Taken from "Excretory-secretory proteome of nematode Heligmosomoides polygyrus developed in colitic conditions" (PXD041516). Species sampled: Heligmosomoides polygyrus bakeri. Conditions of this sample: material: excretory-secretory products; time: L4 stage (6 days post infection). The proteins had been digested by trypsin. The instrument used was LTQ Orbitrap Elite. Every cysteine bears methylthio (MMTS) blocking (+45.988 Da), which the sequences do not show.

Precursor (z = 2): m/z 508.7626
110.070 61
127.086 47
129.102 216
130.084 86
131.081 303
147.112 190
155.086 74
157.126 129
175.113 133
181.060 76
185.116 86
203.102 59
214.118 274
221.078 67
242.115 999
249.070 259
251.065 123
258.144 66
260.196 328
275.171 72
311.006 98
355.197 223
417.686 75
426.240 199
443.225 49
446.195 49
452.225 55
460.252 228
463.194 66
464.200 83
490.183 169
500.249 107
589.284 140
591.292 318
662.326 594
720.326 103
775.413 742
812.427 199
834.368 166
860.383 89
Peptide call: (+26.02)-SQLAMGQQK
Certainty: 85%
Competing matches: nothing close
Mods: an acetaldehyde adduct on the N-terminus
Theoretical neutral mass: 1015.5121 Da
Matched intensity: 58%
Backbone bonds with an ion: 6 of 8
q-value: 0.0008
Observed mass: 1015.511 Da
Residues whose order the peaks leave open: S1-Q2, G6-Q7
Identified fragments: y1 147.11 | y2 275.17 | y4 460.25 | y5 591.29 | y6 662.33 | y7 775.41 | b2 242.12 | b3 355.20 | b4 426.24 | y1-18 129.10 | y2-17 258.14 | y4-17 443.23 | a2 214.12 | parent-17^2 500.25